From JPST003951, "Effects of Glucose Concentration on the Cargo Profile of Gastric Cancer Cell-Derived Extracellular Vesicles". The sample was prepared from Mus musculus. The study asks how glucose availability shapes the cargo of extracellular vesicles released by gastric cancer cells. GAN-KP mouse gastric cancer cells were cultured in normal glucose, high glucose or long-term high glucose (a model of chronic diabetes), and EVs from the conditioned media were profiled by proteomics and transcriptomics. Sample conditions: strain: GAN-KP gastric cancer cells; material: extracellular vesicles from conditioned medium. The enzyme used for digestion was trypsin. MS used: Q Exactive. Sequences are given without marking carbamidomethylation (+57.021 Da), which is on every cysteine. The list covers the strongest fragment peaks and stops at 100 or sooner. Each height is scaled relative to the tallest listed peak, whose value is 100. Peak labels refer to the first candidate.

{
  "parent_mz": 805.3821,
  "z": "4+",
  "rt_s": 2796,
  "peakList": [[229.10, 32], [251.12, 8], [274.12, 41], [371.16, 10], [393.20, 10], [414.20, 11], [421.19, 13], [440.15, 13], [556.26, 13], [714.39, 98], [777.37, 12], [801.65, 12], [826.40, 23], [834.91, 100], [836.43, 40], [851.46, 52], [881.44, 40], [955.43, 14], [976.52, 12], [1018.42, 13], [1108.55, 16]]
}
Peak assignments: 714.39 (y6) | 851.46 (y7 +H) | 1108.55 (y10 +DAA) | 834.91 (y15^2+) | 274.12 (b3 +AAM) | 421.19 (b4 +F) | 777.37 (y14-H2O^2+) | 826.40 (y15-NH3^2+) | 393.20 (a4) | 414.20 (internal PSTQ) | 556.26 (internal PETLD)
Rank 1: AAMFPETLDEGM[+15.9949]QIPSTQFDAAHPTNVQR - 0.60